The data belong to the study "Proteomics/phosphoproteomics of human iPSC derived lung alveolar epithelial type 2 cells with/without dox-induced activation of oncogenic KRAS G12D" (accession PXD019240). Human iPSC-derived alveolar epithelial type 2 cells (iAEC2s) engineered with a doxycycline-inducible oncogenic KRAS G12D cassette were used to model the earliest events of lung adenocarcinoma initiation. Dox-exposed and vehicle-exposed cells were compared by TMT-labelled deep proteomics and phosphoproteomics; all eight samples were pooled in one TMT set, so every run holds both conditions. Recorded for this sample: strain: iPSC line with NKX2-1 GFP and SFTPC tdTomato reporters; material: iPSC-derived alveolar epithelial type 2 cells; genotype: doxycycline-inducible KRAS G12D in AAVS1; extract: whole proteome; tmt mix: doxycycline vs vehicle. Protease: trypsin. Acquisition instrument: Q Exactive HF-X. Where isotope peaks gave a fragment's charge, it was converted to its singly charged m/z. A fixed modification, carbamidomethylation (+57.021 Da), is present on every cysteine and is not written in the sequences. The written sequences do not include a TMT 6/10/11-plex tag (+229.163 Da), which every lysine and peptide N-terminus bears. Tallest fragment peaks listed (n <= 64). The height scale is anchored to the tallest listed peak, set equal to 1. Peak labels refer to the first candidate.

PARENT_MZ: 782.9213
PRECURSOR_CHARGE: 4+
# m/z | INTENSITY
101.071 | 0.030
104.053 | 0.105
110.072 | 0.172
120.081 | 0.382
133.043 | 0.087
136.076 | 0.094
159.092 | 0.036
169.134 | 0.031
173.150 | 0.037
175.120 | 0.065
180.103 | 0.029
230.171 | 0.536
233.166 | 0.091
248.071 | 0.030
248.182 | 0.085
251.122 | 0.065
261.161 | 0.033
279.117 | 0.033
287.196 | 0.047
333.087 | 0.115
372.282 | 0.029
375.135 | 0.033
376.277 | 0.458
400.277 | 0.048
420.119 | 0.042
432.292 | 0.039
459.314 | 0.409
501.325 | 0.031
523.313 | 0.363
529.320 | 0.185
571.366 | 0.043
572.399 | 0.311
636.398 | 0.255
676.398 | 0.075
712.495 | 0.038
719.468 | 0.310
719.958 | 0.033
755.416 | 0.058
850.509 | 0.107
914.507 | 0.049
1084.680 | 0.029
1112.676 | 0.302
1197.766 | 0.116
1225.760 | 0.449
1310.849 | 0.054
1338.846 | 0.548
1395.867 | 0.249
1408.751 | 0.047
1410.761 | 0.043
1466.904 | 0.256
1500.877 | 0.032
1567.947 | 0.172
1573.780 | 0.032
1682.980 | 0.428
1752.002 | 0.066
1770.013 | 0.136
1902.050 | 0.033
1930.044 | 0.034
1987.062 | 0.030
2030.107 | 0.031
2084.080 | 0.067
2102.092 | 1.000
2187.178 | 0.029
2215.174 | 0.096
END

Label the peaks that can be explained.
104.05,imm M
120.08,imm F
133.04,imm C(cam)
230.17,cleaved tag
233.17,internal FL-28
248.07,internal SC
251.12,internal MF-28
261.16,internal FL
279.12,internal MF
287.20,b1
333.09,internal CGD
372.28,a2
376.28,y1
400.28,b2
420.12,internal DSCG
459.31,y2-64
501.33,a3
523.31,y2
529.32,b3
572.40,y3-64
636.40,y3
719.47,y4-64
755.42,b5
850.51,y5-64
914.51,y5
1084.68,a6
1112.68,b6
1197.77,a7
1225.76,b7
1310.85,a8
1338.85,b8
1395.87,b9
1466.90,b10
1567.95,b11
1682.98,b12
1752.00,b13-18
1770.01,b13
1902.05,a14
1930.04,b14
1987.06,b15
2084.08,b16-18
2102.09,b16
2187.18,a17
2215.17,b17

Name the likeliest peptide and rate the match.
* GLEPEKIIGATDSCGDLMFLM[+15.9949]K, probability 99%

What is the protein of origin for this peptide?
Chromobox protein homolog 5 (CBX5, P45973), residues 120 to 141.

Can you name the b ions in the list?
b1, b2, b3, b5, b6, b7, b8, b9, b10, b11, b12, b13, b14, b15, b16 and b17.

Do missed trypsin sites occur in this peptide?
It contains 1, located after K6.